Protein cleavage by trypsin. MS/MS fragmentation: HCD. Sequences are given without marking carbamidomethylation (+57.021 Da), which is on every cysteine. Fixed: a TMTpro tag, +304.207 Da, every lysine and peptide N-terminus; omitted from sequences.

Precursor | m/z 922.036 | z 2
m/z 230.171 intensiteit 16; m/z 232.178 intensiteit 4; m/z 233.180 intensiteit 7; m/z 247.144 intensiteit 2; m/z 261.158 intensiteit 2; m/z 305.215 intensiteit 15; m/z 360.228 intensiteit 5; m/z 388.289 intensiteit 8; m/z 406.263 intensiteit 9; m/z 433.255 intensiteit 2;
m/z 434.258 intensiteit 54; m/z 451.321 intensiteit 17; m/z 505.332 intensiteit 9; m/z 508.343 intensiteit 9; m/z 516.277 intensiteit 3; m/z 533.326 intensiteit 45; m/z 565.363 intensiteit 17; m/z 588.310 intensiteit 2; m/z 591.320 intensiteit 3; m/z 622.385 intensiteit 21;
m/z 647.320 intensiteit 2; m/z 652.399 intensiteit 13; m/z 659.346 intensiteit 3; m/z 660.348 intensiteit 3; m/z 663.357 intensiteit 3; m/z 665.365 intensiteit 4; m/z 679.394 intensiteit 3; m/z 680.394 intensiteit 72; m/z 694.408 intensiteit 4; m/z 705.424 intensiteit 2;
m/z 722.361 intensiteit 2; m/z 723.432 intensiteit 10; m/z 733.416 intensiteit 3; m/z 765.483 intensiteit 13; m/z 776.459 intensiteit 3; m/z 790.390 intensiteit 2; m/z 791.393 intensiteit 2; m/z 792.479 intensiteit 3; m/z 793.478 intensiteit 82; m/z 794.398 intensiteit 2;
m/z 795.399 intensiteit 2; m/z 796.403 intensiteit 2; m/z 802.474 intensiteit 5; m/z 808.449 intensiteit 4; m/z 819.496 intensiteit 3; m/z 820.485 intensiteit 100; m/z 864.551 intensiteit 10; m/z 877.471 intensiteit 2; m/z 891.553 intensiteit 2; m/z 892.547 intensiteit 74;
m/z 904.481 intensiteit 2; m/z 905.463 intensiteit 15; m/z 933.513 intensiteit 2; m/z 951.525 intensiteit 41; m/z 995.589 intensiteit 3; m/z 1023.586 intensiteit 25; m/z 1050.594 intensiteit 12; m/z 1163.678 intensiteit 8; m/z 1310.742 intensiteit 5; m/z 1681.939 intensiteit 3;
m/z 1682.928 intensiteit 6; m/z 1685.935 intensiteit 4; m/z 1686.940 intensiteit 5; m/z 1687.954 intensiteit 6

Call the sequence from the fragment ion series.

The precursor appears at m/z 922.036 with charge 2+; its neutral mass is 1842.057 Da.

y ions: C-terminus first, starting mass water plus a proton (19.018):
y1 451.321: +432.303 = K(+304.21)
y2 508.343: +57.022 = G
y3 565.363: +57.020 = G
y4 622.385: +57.022 = G
y5 723.432: +101.047 = T
y6 820.485: +97.053 = P
y7 951.525: +131.040 = M
y8 1050.594: +99.069 = V
y9 1163.678: +113.084 = L/I
y10 1310.742: +147.064 = F
Last y ion to whole peptide (MH+): 532.32 = a mass that would fit D + L/I, or E + V, after taking off the terminal +304.21

b ladder from the N-terminus, baseline proton = 1.007:
b1 434.258: +433.251 = E with the terminal +304.21
b2 533.326: +99.068 = V
b3 680.394: +147.068 = F
b4 793.478: +113.084 = L/I
b5 892.547: +99.069 = V
b6 1023.586: +131.039 = M

It matches EVFLVMPTGGGK, which is 1842.057 Da by calculation. Caveat: nothing in these steps tells L from I.

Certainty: 99%
Annotation:
ion	m/z
y6	820.49
b4	793.48
b5	892.55
b3	680.39
b1	434.26
b2	533.33
y7	951.53
b6	1023.59
y4	622.39
y1	451.32
y3	565.36
whole tag	305.22
a3	652.40
a4	765.48
y8	1050.59
y5	723.43
a5	864.55
y2	508.34
a1	406.26
a2	505.33
y9	1163.68
int(VFL)	360.23
y6-H2O	802.47
y10	1310.74
a6	995.59
y7-H2O	933.51
int(FL)	261.16
int(VF)	247.14